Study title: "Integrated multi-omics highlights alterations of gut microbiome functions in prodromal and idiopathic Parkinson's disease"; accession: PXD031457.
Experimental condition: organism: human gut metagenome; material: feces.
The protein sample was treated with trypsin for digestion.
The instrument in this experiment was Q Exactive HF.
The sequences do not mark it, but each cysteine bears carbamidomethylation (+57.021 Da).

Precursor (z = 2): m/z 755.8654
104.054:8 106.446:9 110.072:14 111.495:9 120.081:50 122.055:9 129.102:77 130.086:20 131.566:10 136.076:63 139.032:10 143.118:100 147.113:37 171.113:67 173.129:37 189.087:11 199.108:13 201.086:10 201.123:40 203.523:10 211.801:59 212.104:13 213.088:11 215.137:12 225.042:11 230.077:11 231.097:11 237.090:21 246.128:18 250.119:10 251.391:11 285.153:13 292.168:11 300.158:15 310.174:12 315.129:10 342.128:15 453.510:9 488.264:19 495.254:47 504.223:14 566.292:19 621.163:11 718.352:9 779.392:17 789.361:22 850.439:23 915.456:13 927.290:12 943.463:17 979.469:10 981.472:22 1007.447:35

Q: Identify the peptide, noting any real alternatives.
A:
1. AVEETMANVAGQYK [99%]

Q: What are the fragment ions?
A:
  104.054 imm. M
  129.102 y1-H2O
  130.086 y1-NH3
  136.076 imm. Y
  143.118 a2
  147.113 y1
  171.113 b2
  285.153 internal ANV
  292.168 y2-H2O
  300.158 b3
  310.174 y2
  495.254 y4
  566.292 y5
  779.392 y7
  850.439 y8
  981.472 y9

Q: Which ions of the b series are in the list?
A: b2 and b3.

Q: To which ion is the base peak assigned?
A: Ion: a2. m/z: 143.118. Corresponds to the first 2 residues (AV), charge 1+, minus CO.

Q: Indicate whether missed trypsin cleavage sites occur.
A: No site was missed.

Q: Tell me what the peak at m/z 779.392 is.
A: The signal at m/z 779.392 is annotated y7: the last 7 residues (NVAGQYK), charge 1+.